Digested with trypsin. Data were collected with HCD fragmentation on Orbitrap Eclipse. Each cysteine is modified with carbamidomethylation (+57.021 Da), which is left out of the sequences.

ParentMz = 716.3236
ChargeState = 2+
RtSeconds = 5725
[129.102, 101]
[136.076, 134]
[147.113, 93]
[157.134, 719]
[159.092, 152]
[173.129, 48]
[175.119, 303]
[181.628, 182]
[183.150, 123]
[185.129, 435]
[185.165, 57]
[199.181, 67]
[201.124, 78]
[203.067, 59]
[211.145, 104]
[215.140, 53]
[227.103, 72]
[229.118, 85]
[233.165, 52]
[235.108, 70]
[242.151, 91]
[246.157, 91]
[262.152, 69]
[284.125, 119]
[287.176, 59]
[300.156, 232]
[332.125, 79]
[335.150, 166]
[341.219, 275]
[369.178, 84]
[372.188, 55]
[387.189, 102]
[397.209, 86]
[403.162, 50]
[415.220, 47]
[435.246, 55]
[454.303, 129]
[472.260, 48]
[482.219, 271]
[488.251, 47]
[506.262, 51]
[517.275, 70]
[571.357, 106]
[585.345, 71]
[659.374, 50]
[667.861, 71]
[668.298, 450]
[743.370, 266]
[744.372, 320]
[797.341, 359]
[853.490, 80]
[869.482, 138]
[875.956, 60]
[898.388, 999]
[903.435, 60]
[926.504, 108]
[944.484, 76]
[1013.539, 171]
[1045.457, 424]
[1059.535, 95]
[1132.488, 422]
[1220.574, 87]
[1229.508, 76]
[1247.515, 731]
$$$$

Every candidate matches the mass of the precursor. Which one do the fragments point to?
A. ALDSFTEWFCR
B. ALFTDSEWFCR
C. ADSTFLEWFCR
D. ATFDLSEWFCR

ALDSFTEWFCR, choice A. Number of matched b and y ions: 12 for A, 7 for B, 5 for C and 5 for D.

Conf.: 99%
Interpreted peaks:
y1: 175.119
y2: 335.150
y3: 482.219
y4: 668.298
y5: 797.341
y6: 898.388
y7: 1045.457
y8: 1132.488
y9: 1247.515
b2: 185.129
b3: 300.156
b4: 387.189
y9-H2O: 1229.508
b4-H2O: 369.178
a2: 157.134
LD-CO internal: 201.124
DS internal: 203.067
LD internal: 229.118
SF internal: 235.108
immonium W: 159.092